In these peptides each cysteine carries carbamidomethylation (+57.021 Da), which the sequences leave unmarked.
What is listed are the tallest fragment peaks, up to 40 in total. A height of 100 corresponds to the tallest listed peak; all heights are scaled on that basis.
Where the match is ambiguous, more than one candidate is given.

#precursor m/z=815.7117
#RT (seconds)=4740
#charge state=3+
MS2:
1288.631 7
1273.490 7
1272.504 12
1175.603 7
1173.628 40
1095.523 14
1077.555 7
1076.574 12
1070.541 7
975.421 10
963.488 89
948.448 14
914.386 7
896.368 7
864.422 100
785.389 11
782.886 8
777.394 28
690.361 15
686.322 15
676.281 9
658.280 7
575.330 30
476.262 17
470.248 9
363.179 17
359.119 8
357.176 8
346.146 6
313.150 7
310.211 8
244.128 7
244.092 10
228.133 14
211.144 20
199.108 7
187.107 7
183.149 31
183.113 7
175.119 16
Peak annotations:
y1	175.119
y3	363.179
y4	476.262
y5	575.330
y6	690.361
y7	777.394
y8	864.422
y9	963.488
y10	1076.574
y11	1173.628
b3	244.128
b9	914.386
b12	1272.504
b4-H2O	313.150
b9-H2O	896.368
int PI-CO	183.149
int VS	187.107
int PI	211.144
int NE	244.092
int PIV	310.211
int NED	359.119
Match: AATSESFGYNEDPIVSSDVIGMR
Estimated probability: 0.99
Mods: none
Formula: C104H161N27O39S
Theoretical neutral mass: 2444.1166 Da
Bond coverage: 12 of 22
Residues the ladder does not order: A1-T3, S4-Y9, N10-D12, G21-M22

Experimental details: Sample details: organism: human gut metagenome; material: feces; clinical group: healthy; extract: protein fraction from sequential DNA/RNA/protein extraction, in-gel tryptic digest. Protein cleavage by trypsin. Instrument = Q Exactive HF.